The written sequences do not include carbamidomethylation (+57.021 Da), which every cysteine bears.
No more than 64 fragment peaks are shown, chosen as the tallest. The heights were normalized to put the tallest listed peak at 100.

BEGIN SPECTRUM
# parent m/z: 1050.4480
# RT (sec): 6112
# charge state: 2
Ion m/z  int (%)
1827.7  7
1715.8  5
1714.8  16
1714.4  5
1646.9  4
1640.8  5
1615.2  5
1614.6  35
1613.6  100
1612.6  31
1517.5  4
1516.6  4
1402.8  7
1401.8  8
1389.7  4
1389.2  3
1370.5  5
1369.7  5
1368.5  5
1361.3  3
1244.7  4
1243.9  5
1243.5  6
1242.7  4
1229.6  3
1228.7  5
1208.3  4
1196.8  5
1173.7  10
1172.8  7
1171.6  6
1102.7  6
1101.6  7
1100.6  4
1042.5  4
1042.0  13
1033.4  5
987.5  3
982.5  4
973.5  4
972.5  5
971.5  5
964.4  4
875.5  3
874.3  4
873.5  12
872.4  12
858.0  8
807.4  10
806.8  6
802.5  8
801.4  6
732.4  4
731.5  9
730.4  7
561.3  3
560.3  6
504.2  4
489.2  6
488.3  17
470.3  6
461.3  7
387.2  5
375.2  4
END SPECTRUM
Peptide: LCLTPFCDEMEEEEAVK
Confidence in the match: 0.90
Other candidates: n/a
Mass error: -3.9 ppm | Matched intensity: 14% | Taxon: Prymnesium parvum | Measured neutral mass: 2098.881 Da | Order not shown by the fragments: L1-L3, P5-E9, M10-K17
Fragment ions: 964.4 = y8+, 1612.6 = y13+, 806.8 = y13++, 387.2 = b3+, 488.3 = b4+, 470.3 = b4-H2O+, 489.2 = b4+ M+1

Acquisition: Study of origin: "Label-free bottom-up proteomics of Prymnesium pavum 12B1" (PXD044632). Sample from Prymnesium parvum. Sample conditions: strain: 12B1; material: lyophilized cell pellet; extract: tryptic peptides (urea/SDS lysate). Protein digestion was performed with trypsin. Fragmentation: CID; instrument: Orbitrap Fusion. Fragment tolerance: 0.5 m/z.